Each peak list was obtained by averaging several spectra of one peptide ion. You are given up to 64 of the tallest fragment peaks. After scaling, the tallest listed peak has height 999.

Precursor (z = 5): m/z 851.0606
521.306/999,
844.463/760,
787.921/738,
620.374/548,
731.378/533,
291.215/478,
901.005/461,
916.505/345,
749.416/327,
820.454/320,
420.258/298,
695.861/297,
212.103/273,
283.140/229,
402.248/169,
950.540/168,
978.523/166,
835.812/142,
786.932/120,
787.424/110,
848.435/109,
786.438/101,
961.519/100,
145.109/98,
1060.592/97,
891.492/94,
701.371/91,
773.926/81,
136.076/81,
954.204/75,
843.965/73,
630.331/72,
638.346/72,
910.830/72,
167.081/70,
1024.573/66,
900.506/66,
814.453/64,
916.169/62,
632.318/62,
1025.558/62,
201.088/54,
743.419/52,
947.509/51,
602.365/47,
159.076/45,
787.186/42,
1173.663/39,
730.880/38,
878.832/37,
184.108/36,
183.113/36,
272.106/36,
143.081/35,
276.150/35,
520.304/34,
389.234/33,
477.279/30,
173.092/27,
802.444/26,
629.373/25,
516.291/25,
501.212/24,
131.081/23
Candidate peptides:
#1 [iTRAQ4plex]-MINEEELK[iTRAQ4plex]DAIILVFANK[iTRAQ4plex]QDLPNAMSAAEVTEK[iTRAQ4plex], 99%
Modifications: an iTRAQ 4-plex tag on the N-terminus, an iTRAQ 4-plex tag on K8, an iTRAQ 4-plex tag on K18 and an iTRAQ 4-plex tag on K33
Elemental formula: C176[13C]12H312N44[15N]4O58S2
Calculated mass: 4250.2666 Da
Share of listed intensity explained: 81%
Protein: ADP-ribosylation factor 1 (ARF1, Q7KQL3)
Order not shown by the fragments: N3-E4, E5-K8, F15-D20, P22-N23, A24-M25
Annotation:
521.306  y3
844.463  b12++
787.921  b11++
620.374  y4
731.378  b10++
291.215  y1
901.005  b13++
916.505  b20+++
749.416  y5
820.454  y6
420.258  y2
695.861  b9++
212.103  PN internal
283.140  PNA internal
402.248  y2-H2O
950.540  b14++
978.523  y8
145.109  intact tag
891.492  y7
954.204  b21+++
630.331  NK[iTRAQ4plex]QD internal
638.346  b8++
1024.573  b23+++
632.318  b4
201.088  AE internal
602.365  y4-H2O
159.076  SA internal
184.108  PN-CO internal
143.081  AA internal
276.150  b1
389.234  b2
173.092  AE-CO internal
802.444  y6-H2O
629.373  K[iTRAQ4plex]QDL internal
516.291  K[iTRAQ4plex]QD internal
501.212  EEEL internal
131.081  SA-CO internal

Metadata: Organism: Plasmodium falciparum. How were the ions fragmented? By HCD.